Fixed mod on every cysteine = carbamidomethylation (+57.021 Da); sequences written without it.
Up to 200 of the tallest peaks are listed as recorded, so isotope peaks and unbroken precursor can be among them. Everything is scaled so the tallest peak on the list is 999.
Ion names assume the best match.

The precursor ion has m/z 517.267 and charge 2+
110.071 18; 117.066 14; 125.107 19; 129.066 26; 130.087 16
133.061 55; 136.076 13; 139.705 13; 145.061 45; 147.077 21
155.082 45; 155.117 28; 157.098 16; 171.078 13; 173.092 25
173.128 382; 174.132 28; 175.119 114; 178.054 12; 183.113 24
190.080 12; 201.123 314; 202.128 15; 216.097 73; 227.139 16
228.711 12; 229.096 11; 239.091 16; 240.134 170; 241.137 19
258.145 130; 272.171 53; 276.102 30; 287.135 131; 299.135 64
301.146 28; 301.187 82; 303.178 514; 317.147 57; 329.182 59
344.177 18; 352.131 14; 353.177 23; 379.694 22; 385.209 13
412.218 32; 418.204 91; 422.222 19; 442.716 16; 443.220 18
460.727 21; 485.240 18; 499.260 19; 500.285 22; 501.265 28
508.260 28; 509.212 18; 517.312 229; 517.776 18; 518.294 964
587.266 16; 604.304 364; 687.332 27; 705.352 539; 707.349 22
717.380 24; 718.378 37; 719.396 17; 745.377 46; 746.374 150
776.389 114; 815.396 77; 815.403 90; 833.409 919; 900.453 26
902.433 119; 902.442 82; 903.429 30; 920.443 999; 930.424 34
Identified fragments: 117.066 internal SG-CO, 129.066 internal GA, 145.061 internal SG, 155.082 internal AT-H2O, 173.092 internal AT, 173.128 a2, 174.132 a2 iso1, 175.119 y1, 183.113 b2-H2O, 201.123 b2, 202.128 b2 iso1, 216.097 internal SGA, 240.134 b3-H2O, 241.137 b3-H2O iso1, 258.145 b3, 301.187 a4, 303.178 y2, 317.147 internal SGAT, 329.182 b4, 344.177 y6-H2O 2+, 353.177 y6 2+, 379.694 y7-H2O 2+, 412.218 b5-H2O, 418.204 y3, 460.727 y9 2+, 499.260 y4-H2O, 508.260 precursor-H2O 2+, 604.304 y5, 705.352 y6, 776.389 y7, 815.403 y8-H2O, 833.409 y8, 902.433 y9-H2O, 903.429 y9-H2O iso1, 920.443 y9
Best hit: ISGATSVDQR
Estimated confidence: firm
Molecular formula: C41H72N14O17; Calculated mass: 1032.5200 Da; Intensity explained: 69%; Cleavages seen: 8 of 9; Protein's organism: Homo sapiens

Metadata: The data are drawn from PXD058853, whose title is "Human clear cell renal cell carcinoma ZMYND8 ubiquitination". This sample is of Homo sapiens origin. Sample details: strain: HEK293T; material: cell lysate immunoprecipitate; genotype: overexpression of tagged ZMYND8, ubiquitin and SPOP. The proteins underwent trypsin digestion. The data come from LTQ Orbitrap Elite. Fragment m/z values are singly charged equivalents where a charge could be assigned, and as recorded otherwise.